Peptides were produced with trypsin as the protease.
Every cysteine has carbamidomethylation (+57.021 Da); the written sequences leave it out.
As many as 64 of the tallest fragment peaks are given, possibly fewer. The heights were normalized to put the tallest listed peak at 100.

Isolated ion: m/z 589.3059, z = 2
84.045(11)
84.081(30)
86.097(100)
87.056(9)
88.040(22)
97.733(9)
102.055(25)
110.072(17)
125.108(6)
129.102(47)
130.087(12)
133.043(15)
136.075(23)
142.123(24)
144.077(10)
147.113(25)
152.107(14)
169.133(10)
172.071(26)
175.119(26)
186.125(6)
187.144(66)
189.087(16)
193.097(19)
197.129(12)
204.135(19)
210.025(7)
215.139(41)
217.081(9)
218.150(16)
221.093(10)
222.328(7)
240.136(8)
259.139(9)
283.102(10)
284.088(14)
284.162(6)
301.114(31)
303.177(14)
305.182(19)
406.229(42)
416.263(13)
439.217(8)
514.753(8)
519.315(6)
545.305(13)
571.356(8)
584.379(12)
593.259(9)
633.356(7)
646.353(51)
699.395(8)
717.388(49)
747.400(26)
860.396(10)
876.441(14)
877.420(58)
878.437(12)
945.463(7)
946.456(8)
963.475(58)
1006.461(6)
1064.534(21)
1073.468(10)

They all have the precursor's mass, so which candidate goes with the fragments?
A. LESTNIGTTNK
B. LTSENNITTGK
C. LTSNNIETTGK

Selected: B, LTSENNITTGK.

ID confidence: very strong, 99%
Fragment annotation:
84.045 → Imm-E-H2O
84.081 → Imm-K-NH3
86.097 → Imm-L/I
87.056 → Imm-N
102.055 → Imm-E
129.102 → y1-H2O
130.087 → y1-NH3
147.113 → y1
186.125 → y2-H2O
187.144 → a2
197.129 → b2-H2O
204.135 → y2
215.139 → b2
284.162 → b3-H2O
305.182 → y3
406.229 → y4
519.315 → y5
633.356 → y6
747.400 → y7
876.441 → y8
945.463 → y9-H2O
946.456 → y9-NH3
963.475 → y9
1064.534 → y10